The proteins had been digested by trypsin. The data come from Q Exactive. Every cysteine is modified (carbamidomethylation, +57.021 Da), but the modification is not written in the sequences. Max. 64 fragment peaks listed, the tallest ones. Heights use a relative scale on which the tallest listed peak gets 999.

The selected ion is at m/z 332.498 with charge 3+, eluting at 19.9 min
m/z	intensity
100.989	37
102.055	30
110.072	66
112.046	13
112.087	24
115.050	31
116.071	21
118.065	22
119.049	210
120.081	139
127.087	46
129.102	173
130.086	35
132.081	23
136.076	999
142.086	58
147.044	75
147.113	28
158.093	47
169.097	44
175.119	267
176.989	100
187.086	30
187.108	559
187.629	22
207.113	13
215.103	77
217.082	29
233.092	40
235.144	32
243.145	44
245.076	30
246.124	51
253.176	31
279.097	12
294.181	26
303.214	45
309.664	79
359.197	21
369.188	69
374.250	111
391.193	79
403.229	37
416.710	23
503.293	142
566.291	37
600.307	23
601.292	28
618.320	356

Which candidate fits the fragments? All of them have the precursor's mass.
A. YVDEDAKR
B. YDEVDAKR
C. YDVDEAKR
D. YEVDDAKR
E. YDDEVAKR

Best fit: C

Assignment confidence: 99%
Peaks accounted for:
- E immonium, 102.055
- R-NH3 immonium, 112.087
- Y immonium, 136.076
- y1-NH3, 158.093
- y1, 175.119
- DV-CO internal, 187.108
- y3++, 187.629
- DV internal, 215.103
- DE-CO internal, 217.082
- y4-H2O++, 243.145
- DE internal, 245.076
- b2, 279.097
- y2, 303.214
- y5++, 309.664
- y6++, 359.197
- y3, 374.250
- y7++, 416.710
- y4, 503.293
- y5-H2O, 600.307
- y5-NH3, 601.292
- y5, 618.320